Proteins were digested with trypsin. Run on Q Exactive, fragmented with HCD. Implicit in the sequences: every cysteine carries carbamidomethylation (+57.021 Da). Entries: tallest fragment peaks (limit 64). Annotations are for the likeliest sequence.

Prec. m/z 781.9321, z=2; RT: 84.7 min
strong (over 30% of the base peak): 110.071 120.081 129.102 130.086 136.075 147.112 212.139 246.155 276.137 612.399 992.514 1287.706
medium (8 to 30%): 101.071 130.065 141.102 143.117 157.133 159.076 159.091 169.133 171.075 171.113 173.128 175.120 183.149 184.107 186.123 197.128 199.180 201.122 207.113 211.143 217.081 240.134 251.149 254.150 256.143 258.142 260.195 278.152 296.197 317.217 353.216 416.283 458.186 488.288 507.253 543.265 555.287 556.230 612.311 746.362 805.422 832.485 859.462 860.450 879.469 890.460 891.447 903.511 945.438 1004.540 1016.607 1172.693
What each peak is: 147.112 [y1 +K] | 260.195 [y2 +I] | 317.217 [y3 +G] | 416.283 [y4 +V] | 612.399 [y6 +PV] | 832.485 [y8 +GY] | 903.511 [y9 +A] | 1016.607 [y10 +L] | 1172.693 [y12 +GV] | 1287.706 [y13 +N(deam)] | 276.137 [b2 +M(ox)K] | 129.102 [y1-H2O] | 130.086 [y1-NH3] | 212.139 [b2-CH4SO] | 296.197 [internal-PVV] | 353.216 [internal-PVVG] | 136.075 [immonium Y]
Shortlist:
1. M(ox)KN(deam)GVLAGYPVVGIK - 99%
Modifications: oxidation on M1 and deamidation on N3
Explained intensity: 40%
Backbone bonds with an ion: 10 of 14
Precursor neutral mass: 1561.850 Da
Order taken from the database: M1-K2, G4-V5, G8-Y9, P10-V11